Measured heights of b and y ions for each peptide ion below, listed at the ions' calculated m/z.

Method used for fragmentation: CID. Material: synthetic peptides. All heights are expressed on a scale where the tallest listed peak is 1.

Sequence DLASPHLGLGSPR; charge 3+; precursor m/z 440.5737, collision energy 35
229.118 : 0.130 "b2"
300.155 : 0.040 "b3"
387.187 : 0.020 "b4"
418.741 : 0.020 "y8++"
467.267 : 0.060 "y9++"
510.783 : 0.220 "y10++"
546.301 : 1.000 "y11++"

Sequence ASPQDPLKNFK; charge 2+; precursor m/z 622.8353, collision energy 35
408.224 : 0.020 "y3"
495.274 : 0.010 "y8++"
499.215 : 0.030 "b5"
536.319 : 0.040 "y4"
543.801 : 1.000 "y9++"
587.317 : 0.030 "y10++"
746.456 : 0.220 "y6"
861.483 : 0.060 "y7"
1086.594 : 0.030 "y9"
1098.558 : 0.030 "b10"

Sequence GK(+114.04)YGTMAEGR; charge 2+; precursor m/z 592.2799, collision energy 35
232.140 : 0.120 "y2"
282.134 : 0.060 "y5++"
300.167 : 0.240 "b2"
361.183 : 0.110 "y3"
432.220 : 0.170 "y4"
463.230 : 0.370 "b3"
520.251 : 0.050 "b4"
563.261 : 0.230 "y5"
621.299 : 0.060 "b5"
664.308 : 0.110 "y6"
721.330 : 0.580 "y7"
752.340 : 0.100 "b6"
823.377 : 0.070 "b7"
884.393 : 1.000 "y8"
952.419 : 0.120 "b8"
1009.441 : 0.010 "b9"

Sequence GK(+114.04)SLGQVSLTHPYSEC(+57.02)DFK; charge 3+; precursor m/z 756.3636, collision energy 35
294.181 : 0.080 "y2"
300.167 : 0.090 "b2"
387.199 : 0.040 "b3"
500.283 : 0.060 "b4"
523.218 : 0.040 "y8++"
543.301 : 0.020 "b10++"
557.304 : 0.020 "b5"
569.239 : 0.030 "y4"
591.748 : 0.020 "y9++"
611.831 : 0.050 "b11++"
642.272 : 0.030 "y10++"
660.357 : 0.020 "b12++"
685.363 : 0.030 "b6"
698.281 : 0.020 "y5"
698.814 : 0.060 "y11++"
741.889 : 0.120 "b13++"
784.431 : 0.040 "b7"
785.313 : 0.040 "y6"
791.864 : 0.090 "y13++"
849.926 : 0.010 "b15++"
855.893 : 0.050 "y14++"
871.463 : 0.020 "b8"
884.404 : 0.130 "y15++"
940.946 : 0.300 "y16++"
948.377 : 0.020 "y7"
984.547 : 1.000 "b9"
987.455 : 0.060 "b17++"
1045.430 : 0.110 "y8"
1060.989 : 0.090 "b18++"
1085.595 : 0.020 "b10"
1182.488 : 0.020 "y9"
1222.654 : 0.010 "b11"
1283.536 : 0.020 "y10"

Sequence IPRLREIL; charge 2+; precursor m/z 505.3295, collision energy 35
318.719 : 0.050 "b5++"
367.245 : 0.010 "b3"
383.240 : 0.260 "b6++"
400.261 : 0.060 "y6++"
439.782 : 0.070 "b7++"
448.787 : 1.000 "y7++"
643.414 : 0.050 "y5"
799.515 : 0.030 "y6"

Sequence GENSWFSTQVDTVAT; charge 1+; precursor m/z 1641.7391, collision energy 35
721.294 : 0.020 "b6"
733.373 : 0.020 "y7"
808.326 : 0.010 "b7"
834.420 : 0.020 "y8"
909.374 : 0.020 "b8"
921.452 : 0.030 "y9"
1037.432 : 0.060 "b9"
1068.521 : 0.020 "y10"
1136.501 : 0.170 "b10"
1251.528 : 0.130 "b11"
1254.600 : 0.010 "y11"
1341.632 : 0.010 "y12"
1352.575 : 0.130 "b12"
1451.644 : 1.000 "b13"
1522.681 : 0.380 "b14"